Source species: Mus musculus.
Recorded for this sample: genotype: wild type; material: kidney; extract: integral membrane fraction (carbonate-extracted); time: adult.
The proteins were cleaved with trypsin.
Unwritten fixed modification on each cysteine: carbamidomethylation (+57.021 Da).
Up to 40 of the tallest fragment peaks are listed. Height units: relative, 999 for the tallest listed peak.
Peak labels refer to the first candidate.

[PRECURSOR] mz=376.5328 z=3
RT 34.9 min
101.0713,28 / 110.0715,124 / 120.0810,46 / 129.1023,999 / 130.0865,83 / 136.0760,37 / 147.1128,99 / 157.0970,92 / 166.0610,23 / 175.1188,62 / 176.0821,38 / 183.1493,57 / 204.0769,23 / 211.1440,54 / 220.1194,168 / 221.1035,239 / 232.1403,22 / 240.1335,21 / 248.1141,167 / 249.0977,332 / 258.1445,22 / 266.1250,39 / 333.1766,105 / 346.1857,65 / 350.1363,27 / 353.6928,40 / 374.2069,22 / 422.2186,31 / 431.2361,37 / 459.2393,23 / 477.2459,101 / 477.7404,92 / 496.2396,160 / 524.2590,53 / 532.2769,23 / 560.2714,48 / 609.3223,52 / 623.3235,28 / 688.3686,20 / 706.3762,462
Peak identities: [(101.0713, "imm Q"), (110.0715, "imm H"), (129.1023, "a2"), (130.0865, "y1-NH3"), (136.0760, "imm Y"), (147.1128, "y1"), (157.0970, "b2"), (183.1493, "internal PL-CO"), (211.1440, "internal PL"), (258.1445, "y2-H2O"), (266.1250, "internal QH"), (333.1766, "y3"), (350.1363, "internal YGE"), (353.6928, "y6 2+"), (374.2069, "internal PLY"), (422.2186, "b4"), (477.2459, "y8-H2O 2+"), (477.7404, "y8-NH3 2+"), (496.2396, "y4"), (560.2714, "internal PLYGE"), (609.3223, "y5"), (688.3686, "y6-H2O"), (706.3762, "y6")]
Candidates, best first:
#1 GVQHPLYGEK	0.99
Elemental formula: C51H78N14O15
Calculated mass: 1126.5771 Da
Error: -0.5 ppm
Intensity explained: 67%
Cleavages seen: 6 of 9
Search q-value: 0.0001
Precursor neutral mass: 1126.577 Da